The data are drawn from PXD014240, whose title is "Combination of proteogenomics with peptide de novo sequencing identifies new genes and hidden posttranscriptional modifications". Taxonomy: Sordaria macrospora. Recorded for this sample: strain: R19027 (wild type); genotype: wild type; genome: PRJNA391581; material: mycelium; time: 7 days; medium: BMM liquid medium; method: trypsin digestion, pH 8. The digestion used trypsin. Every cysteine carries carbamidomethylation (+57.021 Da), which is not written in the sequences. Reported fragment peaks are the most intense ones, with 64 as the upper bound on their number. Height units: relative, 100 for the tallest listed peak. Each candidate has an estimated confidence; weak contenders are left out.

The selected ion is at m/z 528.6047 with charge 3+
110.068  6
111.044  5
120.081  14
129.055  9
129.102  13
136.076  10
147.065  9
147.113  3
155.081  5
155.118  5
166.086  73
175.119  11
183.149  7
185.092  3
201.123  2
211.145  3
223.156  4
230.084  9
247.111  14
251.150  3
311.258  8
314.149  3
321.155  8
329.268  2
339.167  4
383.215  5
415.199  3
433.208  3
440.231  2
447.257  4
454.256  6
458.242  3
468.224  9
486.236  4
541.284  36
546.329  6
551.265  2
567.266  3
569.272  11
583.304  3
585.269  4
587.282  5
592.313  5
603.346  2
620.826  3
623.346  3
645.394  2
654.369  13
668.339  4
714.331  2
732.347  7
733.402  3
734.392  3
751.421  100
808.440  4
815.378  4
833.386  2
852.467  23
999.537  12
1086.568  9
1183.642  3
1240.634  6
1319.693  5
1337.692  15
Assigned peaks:
  120.08 F immonium
  155.08 int PG
  175.12 y1
  183.15 int PL-CO
  185.09 int PS
  201.12 int LS
  211.15 int PL
  247.11 b2
  339.17 int PGPS
  383.22 y3
  433.21 int PSFT
  454.26 y4
  486.24 int PGPSF
  541.28 y5
  583.30 y11-H2O^2
  585.27 b6
  587.28 int PGPSFT
  592.31 y11^2
  620.83 y12^2
  654.37 y6
  668.34 b7-CH4SO
  714.33 b7-H2O
  734.39 y7-NH3
  751.42 y7
  815.38 b8-H2O
  833.39 b8
  852.47 y8
  999.54 y9
  1086.57 y10
  1240.63 y12
  1319.69 y13-H2O
  1337.69 y13
Shortlist:
* VM[Oxidation]PGPSFTPLSAAHR, firm
Mods: oxidation on M2 | Chemical formula: C70H110N20O20S | Theoretical neutral mass: 1582.7926 Da | Share of listed intensity explained: 59% | Bonds covered: 12 of 14 | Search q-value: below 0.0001 | Observed mass: 1582.792 Da